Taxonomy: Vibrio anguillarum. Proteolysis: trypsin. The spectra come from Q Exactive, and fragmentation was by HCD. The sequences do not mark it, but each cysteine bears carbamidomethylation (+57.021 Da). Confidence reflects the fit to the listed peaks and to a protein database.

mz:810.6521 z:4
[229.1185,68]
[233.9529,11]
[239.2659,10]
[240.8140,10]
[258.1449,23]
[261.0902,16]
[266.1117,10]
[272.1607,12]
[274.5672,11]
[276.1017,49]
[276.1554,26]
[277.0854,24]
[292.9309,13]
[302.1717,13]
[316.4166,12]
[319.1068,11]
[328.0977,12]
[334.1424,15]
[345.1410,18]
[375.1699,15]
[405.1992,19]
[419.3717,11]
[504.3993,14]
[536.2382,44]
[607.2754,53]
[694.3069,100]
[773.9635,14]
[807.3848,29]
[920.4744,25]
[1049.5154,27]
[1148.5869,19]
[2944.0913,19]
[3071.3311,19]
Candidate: SITNEQILDAVAEM[Oxidation]SVM[Oxidation]QVVELISAMEEK
Certainty: fairly confident
Mass error: +4.1 ppm
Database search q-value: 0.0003
Source protein: Large ribosomal subunit protein bL12 (rplL, A0A191W0Z4)
Location: 2-30
Interpreted peaks: LD internal 229.1185; y2-H2O 258.1449; ME internal 261.0902; ISA internal 272.1607; M[Oxidation]Q internal 276.1017; y2 276.1554; EM[Oxidation] internal 277.0854; b3 302.1717; M[Oxidation]SV internal 334.1424; TNE internal 345.1410; VM[Oxidation]Q internal 375.1699; y3 405.1992; y4 536.2382; y5 607.2754; y6 694.3069; y7 807.3848; y8 920.4744; y9 1049.5154; y10 1148.5869